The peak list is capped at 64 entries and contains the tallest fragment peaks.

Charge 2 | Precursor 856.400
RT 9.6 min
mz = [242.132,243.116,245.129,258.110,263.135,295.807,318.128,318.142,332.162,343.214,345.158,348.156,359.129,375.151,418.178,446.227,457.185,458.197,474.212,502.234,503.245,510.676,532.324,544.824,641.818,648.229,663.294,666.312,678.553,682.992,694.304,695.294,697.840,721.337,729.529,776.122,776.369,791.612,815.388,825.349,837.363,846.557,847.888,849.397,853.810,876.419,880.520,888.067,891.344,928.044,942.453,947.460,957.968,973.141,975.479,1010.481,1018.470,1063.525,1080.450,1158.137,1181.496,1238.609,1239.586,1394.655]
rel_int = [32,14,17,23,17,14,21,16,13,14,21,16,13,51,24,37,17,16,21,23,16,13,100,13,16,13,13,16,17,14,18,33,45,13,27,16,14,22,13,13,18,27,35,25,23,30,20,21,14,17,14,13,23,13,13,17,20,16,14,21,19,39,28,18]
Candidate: WMGVGYAANDDPFIR
P(correct): 0.99
PTMs: none
Calculated monoisotopic mass: 1710.7824 Da
Cleavages seen: 7 of 14
Organism: Chaetomium globosum
Observed mass: 1710.785 Da
Residues whose order the peaks leave open: W1-M2, G5-Y6, N9-D11, P12-R15
Annotated peaks:
318.13,b2
345.16,internal MGVG
375.15,b3
474.21,b4
532.32,y4
666.31,a6
694.30,b6
697.84,y13^2
847.89,precursor-NH3^2
876.42,y7
947.46,y8
1394.66,y13

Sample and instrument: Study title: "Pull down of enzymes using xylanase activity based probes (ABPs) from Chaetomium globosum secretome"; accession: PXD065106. The sample was sourced from Chaetomium globosum. Conditions of this sample: material: secretome; medium: Mandels medium with 10 g/L arabinoxylan; extract: streptavidin bead pull-down, tryptic digest. Protease used: trypsin. Instrument | timsTOF HT.